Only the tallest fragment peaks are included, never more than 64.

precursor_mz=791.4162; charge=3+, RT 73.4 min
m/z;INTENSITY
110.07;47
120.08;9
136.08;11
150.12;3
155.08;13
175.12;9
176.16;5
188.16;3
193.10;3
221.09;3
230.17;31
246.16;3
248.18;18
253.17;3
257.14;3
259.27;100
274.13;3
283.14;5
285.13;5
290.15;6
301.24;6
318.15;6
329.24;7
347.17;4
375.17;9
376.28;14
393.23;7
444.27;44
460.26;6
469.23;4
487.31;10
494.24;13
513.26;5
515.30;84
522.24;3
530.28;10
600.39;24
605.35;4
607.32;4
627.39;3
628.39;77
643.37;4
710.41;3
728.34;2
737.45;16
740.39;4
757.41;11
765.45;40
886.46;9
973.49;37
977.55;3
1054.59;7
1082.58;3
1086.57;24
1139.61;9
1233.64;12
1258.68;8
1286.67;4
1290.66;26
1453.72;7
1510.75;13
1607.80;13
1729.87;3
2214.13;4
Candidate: (+229.16)-VDAIHPGYGFLSENIHFAR
Confidence: 99%
Mods: a TMT 6/10/11-plex tag on the N-terminus
Chemical formula: C107[13C]4H163N28[15N]O29
Cleavages seen: 18 of 18
Fragment ions:
immonium H	110.07
immonium F	120.08
immonium Y	136.08
int(PG)	155.08
y1	175.12
int(GY-CO)	193.10
int(GY)	221.09
cleaved tag	230.17
y2	246.16
int(HF-CO)	257.14
int(HF)	285.13
a1	301.24
int(PGY)	318.15
b1	329.24
int(PGYG)	375.17
y3	393.23
b2	444.27
b7++	460.26
a3	487.31
int(ENIH)	494.24
y4-NH3	513.26
b3	515.30
int(PGYGF)	522.24
y4	530.28
a4	600.39
b4	628.39
y5	643.37
a5	737.45
y6-NH3	740.39
y6	757.41
b5	765.45
y7	886.46
y8	973.49
a8	1054.59
b8	1082.58
y9	1086.57
b9	1139.61
y10	1233.64
a10	1258.68
b10	1286.67
y11	1290.66
y12	1453.72
y13	1510.75
y14	1607.80
b14	1729.87

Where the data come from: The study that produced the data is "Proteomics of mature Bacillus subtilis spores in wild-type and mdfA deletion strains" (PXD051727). Organism: Bacillus subtilis PY79. The sample: strain: PY79; material: mature spores; extract: high pH reversed-phase peptide fraction; fraction: 5. Digestion was done with trypsin. Measured on Orbitrap Fusion.